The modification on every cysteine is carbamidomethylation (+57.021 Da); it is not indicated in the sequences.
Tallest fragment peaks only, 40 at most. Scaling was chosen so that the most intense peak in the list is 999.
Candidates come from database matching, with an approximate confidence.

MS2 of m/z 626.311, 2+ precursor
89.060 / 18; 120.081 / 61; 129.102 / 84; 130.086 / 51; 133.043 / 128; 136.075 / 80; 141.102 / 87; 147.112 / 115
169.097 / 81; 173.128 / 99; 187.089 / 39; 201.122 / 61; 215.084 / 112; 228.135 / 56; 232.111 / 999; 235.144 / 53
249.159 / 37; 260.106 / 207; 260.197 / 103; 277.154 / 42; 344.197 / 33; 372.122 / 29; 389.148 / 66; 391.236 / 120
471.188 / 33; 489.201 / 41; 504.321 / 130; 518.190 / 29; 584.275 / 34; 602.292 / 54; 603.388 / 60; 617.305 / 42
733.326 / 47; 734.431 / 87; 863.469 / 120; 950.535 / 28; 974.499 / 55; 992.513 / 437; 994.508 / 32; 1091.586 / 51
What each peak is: y1 at 147.11; y2 at 260.20; y3 at 391.24; y4 at 504.32; y5 at 603.39; y6 at 734.43; y7 at 863.47; y8 at 992.51; y9 at 1091.59; b2 at 260.11; b3 at 389.15; b4 at 518.19; y1-H2O at 129.10; y1-NH3 at 130.09; y8-H2O at 974.50; a1 at 133.04; a2 at 232.11; precursor-H2O(2+) at 617.31; int(MVL) at 344.20; int(VEEM) at 489.20
Top candidate: CVEEMVLMLK
Posterior probability: 0.99
Calculated monoisotopic mass: 1250.6073 Da
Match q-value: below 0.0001
Protein: Coatomer subunit beta (NEZAVI_LOCUS3390, A0A9P0H072)
Species: Nezara viridula
Stretches of unproven order: none

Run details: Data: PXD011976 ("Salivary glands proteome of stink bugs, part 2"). In terms of species, the sample is from Nezara viridula. Recorded for this sample: material: salivary glands; sex and stage: mature female; extract: soluble protein extract, trypsin digest. Digestion enzyme: trypsin. Tandem mass spectra were obtained on Q Exactive Plus.